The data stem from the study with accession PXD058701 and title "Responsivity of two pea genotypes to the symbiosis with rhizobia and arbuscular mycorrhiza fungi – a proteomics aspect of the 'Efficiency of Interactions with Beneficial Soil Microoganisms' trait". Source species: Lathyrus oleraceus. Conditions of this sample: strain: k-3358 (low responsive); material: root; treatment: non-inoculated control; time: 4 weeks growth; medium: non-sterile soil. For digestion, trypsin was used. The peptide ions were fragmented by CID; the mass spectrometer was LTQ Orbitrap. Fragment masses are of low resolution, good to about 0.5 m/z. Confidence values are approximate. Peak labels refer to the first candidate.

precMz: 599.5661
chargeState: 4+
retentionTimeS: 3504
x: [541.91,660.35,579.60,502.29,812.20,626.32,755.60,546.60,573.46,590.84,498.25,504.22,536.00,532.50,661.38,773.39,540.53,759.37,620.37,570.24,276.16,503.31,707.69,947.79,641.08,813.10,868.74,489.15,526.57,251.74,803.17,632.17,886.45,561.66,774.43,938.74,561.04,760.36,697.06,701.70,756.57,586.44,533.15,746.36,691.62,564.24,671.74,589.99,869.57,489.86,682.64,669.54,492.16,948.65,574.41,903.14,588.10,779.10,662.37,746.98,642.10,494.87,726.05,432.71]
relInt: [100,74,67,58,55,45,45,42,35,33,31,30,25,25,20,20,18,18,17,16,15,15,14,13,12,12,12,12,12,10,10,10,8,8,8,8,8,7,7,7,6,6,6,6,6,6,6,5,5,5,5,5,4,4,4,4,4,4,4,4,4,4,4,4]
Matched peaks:
251.74 y4^2
276.16 y2
502.29 y4
503.31 y4+i
504.22 b13^3
533.15 b5
541.91 b14^3
546.60 y14^3
573.46 y5
574.41 y5+i
579.60 b15^3
641.08 b11^2
660.35 y6
661.38 y6+i
707.69 b19^3
755.60 b13^2
759.37 b7
760.36 b7+i
773.39 y7
774.43 y7+i
803.17 b14-H2O^2
812.20 b14^2
868.74 b15^2
886.45 y8
947.79 b17^2
Interpretation: YGSPKPEIRDHTQILSAPETR (confident, 99%)
Modified residues: none; Elemental formula: C104H167N31O34; Calculated mass: 2394.2292 Da; Precursor mass error: +2.6 ppm; Backbone bonds with an ion: 9 of 20; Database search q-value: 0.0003; Source protein: mitochondrial processing peptidase (KIW84_034697, A0A9D4Y4M4); Location: 79-99; Order not fixed by the main ion series: Y1-K5, P6-E7, I8-H11, T12-Q13, P18-E19, T20-R21